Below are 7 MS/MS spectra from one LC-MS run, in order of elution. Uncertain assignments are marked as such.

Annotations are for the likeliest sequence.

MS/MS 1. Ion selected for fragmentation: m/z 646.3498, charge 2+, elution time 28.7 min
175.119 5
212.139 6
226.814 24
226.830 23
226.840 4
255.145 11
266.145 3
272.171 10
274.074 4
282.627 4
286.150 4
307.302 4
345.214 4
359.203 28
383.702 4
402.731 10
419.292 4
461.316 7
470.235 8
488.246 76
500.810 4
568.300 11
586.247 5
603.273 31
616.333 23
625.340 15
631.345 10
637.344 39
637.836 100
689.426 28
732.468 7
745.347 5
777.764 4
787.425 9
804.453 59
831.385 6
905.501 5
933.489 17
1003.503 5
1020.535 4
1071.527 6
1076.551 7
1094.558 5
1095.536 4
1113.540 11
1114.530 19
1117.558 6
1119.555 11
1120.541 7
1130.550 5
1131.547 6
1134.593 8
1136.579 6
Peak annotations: 175.119 -> y1; 272.171 -> y2; 359.203 -> y3; 488.246 -> y4; 603.273 -> y5; 831.385 -> y7; 461.316 -> b1; 689.426 -> b3; 804.453 -> b4; 402.731 -> b4++; 933.489 -> b5; 1020.535 -> b6; 255.145 -> y2-NH3; 470.235 -> y4-H2O; 586.247 -> y5-NH3; 787.425 -> b4-NH3; 1003.503 -> b6-NH3; 905.501 -> a5; 637.344 -> parent-H2O++; 637.836 -> parent-NH3++
Sequence: (tmtpro)-RIDDESPR [secure, 99%]
Mass error: -0.2 ppm
Matched intensity: 64%
Residues the ladder does not order: I2-D3

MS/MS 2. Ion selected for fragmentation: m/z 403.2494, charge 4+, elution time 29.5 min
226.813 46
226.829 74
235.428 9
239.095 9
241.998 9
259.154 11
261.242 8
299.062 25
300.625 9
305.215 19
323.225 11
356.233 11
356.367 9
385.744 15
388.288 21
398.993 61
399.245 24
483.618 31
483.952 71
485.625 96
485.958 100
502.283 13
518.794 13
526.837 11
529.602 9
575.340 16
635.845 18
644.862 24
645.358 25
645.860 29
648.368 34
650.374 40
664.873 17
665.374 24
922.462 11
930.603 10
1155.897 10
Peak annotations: 385.744 -> y3++; 518.794 -> y5++; 575.340 -> y6++; 356.233 -> b3++; 502.283 -> b5++; 398.993 -> parent-NH3++++; 305.215 -> tag ion; 399.245 -> parent-NH3++++ 13C
Sequence: (tmtpro)-RIHEYK(tmtpro)R [uncertain, 45%] / (tmtpro)-RLHEYK(tmtpro)R [uncertain, 45%]

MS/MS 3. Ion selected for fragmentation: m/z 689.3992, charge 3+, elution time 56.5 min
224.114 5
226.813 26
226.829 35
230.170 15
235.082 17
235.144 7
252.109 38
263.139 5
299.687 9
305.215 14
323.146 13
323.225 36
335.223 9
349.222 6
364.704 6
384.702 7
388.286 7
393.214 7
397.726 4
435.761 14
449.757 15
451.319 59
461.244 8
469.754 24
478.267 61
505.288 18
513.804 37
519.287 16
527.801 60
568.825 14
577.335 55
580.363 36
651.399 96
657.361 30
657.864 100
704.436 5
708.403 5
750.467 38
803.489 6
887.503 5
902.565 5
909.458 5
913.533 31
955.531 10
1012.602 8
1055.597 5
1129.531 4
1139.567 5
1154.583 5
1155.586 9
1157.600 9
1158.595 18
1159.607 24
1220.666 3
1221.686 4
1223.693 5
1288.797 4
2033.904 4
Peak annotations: 451.319 -> y1; 580.363 -> y2; 651.399 -> y3; 750.467 -> y4; 913.533 -> y5; 1012.602 -> y6; 364.704 -> b4++; 393.214 -> b5++; 449.757 -> b6++; 955.531 -> b7; 478.267 -> b7++; 527.801 -> b8++; 577.335 -> b9++; 708.403 -> b11++; 384.702 -> b5-NH3++; 469.754 -> b7-NH3++; 519.287 -> b8-NH3++; 568.825 -> b9-NH3++; 235.144 -> internal VY-CO; 263.139 -> internal VY; 305.215 -> tag ion
Sequence: (tmtpro)-NHATGLGVVYVAEK(tmtpro) [secure, 99%]
Mass error: -2.9 ppm
Matched intensity: 51%
Residues the ladder does not order: N1-T4

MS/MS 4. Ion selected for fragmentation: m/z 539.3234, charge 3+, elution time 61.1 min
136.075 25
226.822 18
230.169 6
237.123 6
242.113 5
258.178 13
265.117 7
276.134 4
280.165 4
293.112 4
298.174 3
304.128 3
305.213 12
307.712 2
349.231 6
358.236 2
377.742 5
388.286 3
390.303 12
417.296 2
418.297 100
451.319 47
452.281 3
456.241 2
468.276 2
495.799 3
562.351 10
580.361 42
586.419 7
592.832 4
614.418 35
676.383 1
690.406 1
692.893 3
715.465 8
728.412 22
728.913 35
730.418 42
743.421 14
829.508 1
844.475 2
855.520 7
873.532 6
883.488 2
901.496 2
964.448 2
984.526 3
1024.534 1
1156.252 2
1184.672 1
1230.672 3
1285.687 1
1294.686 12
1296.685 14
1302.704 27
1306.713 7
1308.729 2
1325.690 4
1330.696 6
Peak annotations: 451.319 -> y1; 580.361 -> y2; 743.421 -> y3; 844.475 -> y4; 901.496 -> y5; 418.297 -> b1; 614.418 -> b3; 715.465 -> b4; 873.532 -> b6; 562.351 -> y2-H2O; 883.488 -> y5-H2O; 984.526 -> y6-H2O; 855.520 -> b6-H2O; 390.303 -> a1; 586.419 -> a3; 237.123 -> internal TY-CO; 265.117 -> internal TY; 280.165 -> internal PVT-H2O; 293.112 -> internal YE; 298.174 -> internal PVT; 456.241 -> internal PVTGT; 136.075 -> imm. Y; 305.213 -> tag ion
Sequence: (tmtpro)-IPVTGTYEK(tmtpro) [secure, 99%]
Mass error: +0.4 ppm
Matched intensity: 57%
Residues the ladder does not order: P2-V3

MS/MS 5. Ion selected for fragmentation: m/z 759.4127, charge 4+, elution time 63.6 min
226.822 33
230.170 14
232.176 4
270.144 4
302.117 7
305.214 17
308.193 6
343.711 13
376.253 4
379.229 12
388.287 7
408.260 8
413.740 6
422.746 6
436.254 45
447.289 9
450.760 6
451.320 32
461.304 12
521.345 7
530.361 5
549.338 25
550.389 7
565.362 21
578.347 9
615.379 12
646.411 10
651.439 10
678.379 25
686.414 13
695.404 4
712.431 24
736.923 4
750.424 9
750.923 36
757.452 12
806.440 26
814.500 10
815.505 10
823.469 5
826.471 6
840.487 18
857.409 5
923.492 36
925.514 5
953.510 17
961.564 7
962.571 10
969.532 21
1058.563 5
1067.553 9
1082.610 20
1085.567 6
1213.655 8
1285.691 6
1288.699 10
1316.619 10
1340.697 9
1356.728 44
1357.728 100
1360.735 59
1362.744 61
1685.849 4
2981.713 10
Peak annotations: 857.409 -> y9; 1316.619 -> y13; 923.492 -> y15++; 376.253 -> b1; 447.289 -> b2; 615.379 -> b4; 686.414 -> b5; 757.452 -> b6; 826.471 -> b7-H2O; 1058.563 -> b9-H2O; 1357.728 -> b23-NH3++; 305.214 -> tag ion
Sequence: (tmtpro)-AAPAAASMTIPK(tmtpro)PAYQGPAGAAEER [probable, 90%]
Mass error: +0.5 ppm
Matched intensity: 23%
Residues the ladder does not order: P3-A4, S7-I10, P11-K12, P13-Q16, G17-R25
Looks chimeric with: (tmtpro)-MIEQFNK(tmtpro)/2 at m/z 759.44, with 451.320 -> y1; 549.338 -> b2; 565.362 -> y2; 678.379 -> b3; 712.431 -> y3; 806.440 -> b4; 840.487 -> y4; 953.510 -> b5; 969.532 -> y5; 1067.553 -> b6; 1082.610 -> y6

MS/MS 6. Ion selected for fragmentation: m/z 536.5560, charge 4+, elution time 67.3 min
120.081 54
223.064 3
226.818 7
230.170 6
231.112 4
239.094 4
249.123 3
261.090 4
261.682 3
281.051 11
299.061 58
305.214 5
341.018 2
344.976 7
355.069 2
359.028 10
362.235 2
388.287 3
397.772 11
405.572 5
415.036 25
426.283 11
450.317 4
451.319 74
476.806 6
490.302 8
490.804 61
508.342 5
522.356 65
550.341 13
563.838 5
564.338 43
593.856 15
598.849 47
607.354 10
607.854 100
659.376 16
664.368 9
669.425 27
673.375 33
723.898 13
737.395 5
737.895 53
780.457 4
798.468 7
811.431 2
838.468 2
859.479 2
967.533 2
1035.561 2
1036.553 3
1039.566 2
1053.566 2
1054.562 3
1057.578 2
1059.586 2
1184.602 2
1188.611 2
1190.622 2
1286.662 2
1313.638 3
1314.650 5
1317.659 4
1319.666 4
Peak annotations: 451.319 -> y1; 522.356 -> y2; 261.682 -> y2++; 669.425 -> y3; 798.468 -> y4; 362.235 -> b1; 397.772 -> b2++; 426.283 -> b3++; 490.804 -> b4++; 564.338 -> b5++; 607.854 -> b6++; 673.375 -> b7++; 737.895 -> b8++; 811.431 -> b9++; 780.457 -> y4-H2O; 598.849 -> b6-H2O++; 664.368 -> b7-H2O++; 261.090 -> internal ME; 120.081 -> imm. F; 305.214 -> tag ion
Sequence: (tmtpro)-GK(tmtpro)GEFSMEFAK(tmtpro) [secure, 99%]
Mass error: -0.7 ppm
Matched intensity: 67%
Residues the ladder does not order: none

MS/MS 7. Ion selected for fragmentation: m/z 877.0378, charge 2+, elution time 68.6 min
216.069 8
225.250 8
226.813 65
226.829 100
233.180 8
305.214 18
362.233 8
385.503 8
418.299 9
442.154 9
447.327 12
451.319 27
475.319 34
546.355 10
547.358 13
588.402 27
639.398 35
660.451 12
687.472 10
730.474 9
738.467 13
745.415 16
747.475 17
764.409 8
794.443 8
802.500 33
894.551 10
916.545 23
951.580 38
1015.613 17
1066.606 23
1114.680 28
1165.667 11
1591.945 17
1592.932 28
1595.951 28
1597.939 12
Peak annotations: 451.319 -> y1; 639.398 -> y3; 738.467 -> y4; 894.551 -> y6; 951.580 -> y7; 1066.606 -> y8; 1165.667 -> y9; 362.233 -> b1; 475.319 -> b2; 588.402 -> b3; 687.472 -> b4; 802.500 -> b5; 916.545 -> b7; 1015.613 -> b8; 1114.680 -> b9; 447.327 -> a2; 305.214 -> tag ion
Sequence: (tmtpro)-GLIVDGGVVSTK(tmtpro) [secure, 99%]
Mass error: -1.8 ppm
Matched intensity: 48%
Residues the ladder does not order: S10-T11

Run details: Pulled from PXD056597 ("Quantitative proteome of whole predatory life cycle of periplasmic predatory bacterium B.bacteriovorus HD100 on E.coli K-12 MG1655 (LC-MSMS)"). Taxonomy: Bdellovibrio bacteriovorus HD100. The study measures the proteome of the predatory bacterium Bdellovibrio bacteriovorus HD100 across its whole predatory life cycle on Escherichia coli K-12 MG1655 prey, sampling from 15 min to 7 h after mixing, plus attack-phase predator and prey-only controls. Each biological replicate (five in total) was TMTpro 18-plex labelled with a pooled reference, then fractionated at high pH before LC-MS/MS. Recorded for this sample: strain: HD100 and K-12 MG1655; material: cell pellet; genotype: wild type; medium: Ca/HEPES buffer. The digesting enzyme was trypsin. Instrument | Orbitrap Fusion Lumos.